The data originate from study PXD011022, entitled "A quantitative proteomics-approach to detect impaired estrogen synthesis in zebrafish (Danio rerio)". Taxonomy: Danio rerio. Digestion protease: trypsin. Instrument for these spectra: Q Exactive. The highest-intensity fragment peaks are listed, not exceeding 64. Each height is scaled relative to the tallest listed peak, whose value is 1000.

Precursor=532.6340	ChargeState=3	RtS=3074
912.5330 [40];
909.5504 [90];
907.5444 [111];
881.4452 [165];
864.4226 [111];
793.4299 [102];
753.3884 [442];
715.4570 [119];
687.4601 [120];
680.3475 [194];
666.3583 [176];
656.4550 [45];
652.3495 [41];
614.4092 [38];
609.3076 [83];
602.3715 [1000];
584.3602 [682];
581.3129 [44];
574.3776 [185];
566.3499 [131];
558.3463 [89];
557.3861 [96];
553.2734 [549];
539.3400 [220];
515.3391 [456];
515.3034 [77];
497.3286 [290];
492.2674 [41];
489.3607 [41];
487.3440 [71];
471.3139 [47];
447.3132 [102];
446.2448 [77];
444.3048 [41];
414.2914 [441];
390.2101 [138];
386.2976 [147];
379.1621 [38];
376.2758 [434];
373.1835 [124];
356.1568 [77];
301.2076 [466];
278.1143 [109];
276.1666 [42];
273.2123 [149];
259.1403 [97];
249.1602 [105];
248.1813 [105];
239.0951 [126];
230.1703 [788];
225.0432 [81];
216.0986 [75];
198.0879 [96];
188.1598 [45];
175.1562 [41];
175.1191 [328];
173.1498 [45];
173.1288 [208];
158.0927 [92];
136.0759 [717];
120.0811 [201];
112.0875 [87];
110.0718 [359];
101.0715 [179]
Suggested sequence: (tmt)-AITSLQSLYNTR
Confidence: 0.99
Precursor mass error: -5.0 ppm
Share of listed intensity explained: 71%
Cleavages seen: 11 of 11
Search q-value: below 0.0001
Source protein: Carboxypeptidase A1 (cpa5, Q6PHV5)
Position in protein: 336-347
Species: Danio rerio
Order taken from the database: none
Ions assigned: 101.0715 imm. Q, 112.0875 imm. R-NH3, 136.0759 imm. Y, 158.0927 y1-NH3, 175.1191 y1, 198.0879 int. QS-H2O, 216.0986 int. QS, 230.1703 tag ion, 259.1403 y2-NH3, 273.2123 a1, 276.1666 y2, 278.1143 int. YN, 301.2076 b1, 373.1835 y3-NH3, 379.1621 int. YNT, 386.2976 a2, 390.2101 y3, 414.2914 b2, 487.3440 a3, 497.3286 b3-H2O, 515.3391 b3, 553.2734 y4, 574.3776 a4, 584.3602 b4-H2O, 602.3715 b4, 666.3583 y5, 687.4601 a5, 715.4570 b5, 753.3884 y6, 864.4226 y7-NH3, 881.4452 y7, 912.5330 b7-H2O